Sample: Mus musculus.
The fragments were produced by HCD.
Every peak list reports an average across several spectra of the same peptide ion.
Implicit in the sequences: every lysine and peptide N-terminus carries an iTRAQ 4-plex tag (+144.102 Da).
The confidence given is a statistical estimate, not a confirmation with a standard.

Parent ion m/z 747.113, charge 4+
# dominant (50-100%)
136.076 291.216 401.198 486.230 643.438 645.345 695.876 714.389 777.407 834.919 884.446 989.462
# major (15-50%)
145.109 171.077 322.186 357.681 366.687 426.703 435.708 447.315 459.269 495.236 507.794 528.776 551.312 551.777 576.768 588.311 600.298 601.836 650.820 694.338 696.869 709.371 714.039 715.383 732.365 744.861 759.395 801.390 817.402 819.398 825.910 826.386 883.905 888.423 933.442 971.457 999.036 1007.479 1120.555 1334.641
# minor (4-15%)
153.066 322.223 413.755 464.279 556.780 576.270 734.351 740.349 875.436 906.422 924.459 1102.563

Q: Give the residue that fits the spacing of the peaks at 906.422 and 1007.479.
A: Peak-to-peak difference 101.057; matches threonine (T), residue mass 101.048.

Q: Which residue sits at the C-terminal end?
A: Lysine (K)

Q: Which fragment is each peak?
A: 291.22 (y1), 447.32 (y2), 643.44 (y4), 322.22 (y4++), 556.78 (y9++), 600.30 (y10++), 650.82 (y11++), 694.34 (y12++), 744.86 (y13++), 826.39 (y14++), 883.91 (y15++), 933.44 (y16++), 459.27 (b4), 588.31 (b5), 645.35 (b6), 732.37 (b7), 819.40 (b8), 906.42 (b9), 1007.48 (b10), 1120.56 (b11), 1334.64 (b13), 413.76 (y7-H3PO4++), 464.28 (y8-H3PO4++), 507.79 (y9-H3PO4++), 551.31 (y10-H3PO4++), 601.84 (y11-H3PO4++), 695.88 (y13-H3PO4++), 777.41 (y14-H3PO4++), 817.40 (y14-H2O++), 834.92 (y15-H3PO4++), 884.45 (y16-H3PO4++), 801.39 (b8-H2O), 888.42 (b9-H2O), 989.46 (b10-H2O), 1102.56 (b11-H2O), 136.08 (imm Y), 145.11 (tag ion)

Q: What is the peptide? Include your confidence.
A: VAGSEGSSSTLVDYTSTSSTGGS[Phospho]PVRK
Probability correct: 95%

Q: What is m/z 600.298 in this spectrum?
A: Peak m/z 600.298 -> y10++: the last 10 residues (SSTGGSPVRK), charge 2+.

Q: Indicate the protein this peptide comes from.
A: E3 ubiquitin-protein ligase RBBP6 (Rbbp6, P97868), residues 1256 to 1282.

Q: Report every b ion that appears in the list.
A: b4, b5, b6, b7, b8, b9, b10, b11 and b13.